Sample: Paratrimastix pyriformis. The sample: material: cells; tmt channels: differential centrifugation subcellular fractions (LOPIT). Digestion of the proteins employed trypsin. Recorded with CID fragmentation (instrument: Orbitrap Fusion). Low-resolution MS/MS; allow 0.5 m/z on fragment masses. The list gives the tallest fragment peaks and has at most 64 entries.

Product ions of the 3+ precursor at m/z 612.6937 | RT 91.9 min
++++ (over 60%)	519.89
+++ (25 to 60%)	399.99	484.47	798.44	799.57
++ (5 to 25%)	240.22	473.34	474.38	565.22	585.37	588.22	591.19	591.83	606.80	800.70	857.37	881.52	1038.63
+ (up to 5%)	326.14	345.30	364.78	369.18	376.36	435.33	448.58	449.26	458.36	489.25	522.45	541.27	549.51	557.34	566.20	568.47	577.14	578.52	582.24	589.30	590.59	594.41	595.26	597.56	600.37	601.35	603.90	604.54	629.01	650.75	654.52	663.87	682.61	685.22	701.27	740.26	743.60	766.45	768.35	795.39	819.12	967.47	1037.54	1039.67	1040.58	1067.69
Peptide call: [TMT6plex]-AAVEAGAPAAPLDPK[TMT6plex]
P(correct): 99%
Chemical formula: C77[13C]8H140N18[15N]2O24 | Share of listed intensity explained: 42% | Bonds covered: 7 of 14 | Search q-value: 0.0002 | Taxon: Paratrimastix pyriformis | Precursor neutral mass: 1835.059 Da | Residues the ladder does not order: A1-E4, A5-A7, P8-A9, P11-L12
Marked peaks:
376.36	y1
399.99	y5++ or b7++
473.34	y2
474.38	y2 M+1
484.47	b9++
588.22	y3
600.37	b4
798.44	y5
799.57	b7
800.70	b7 M+1
967.47	b9
1037.54	y8
1038.63	b10
1039.67	b10 M+1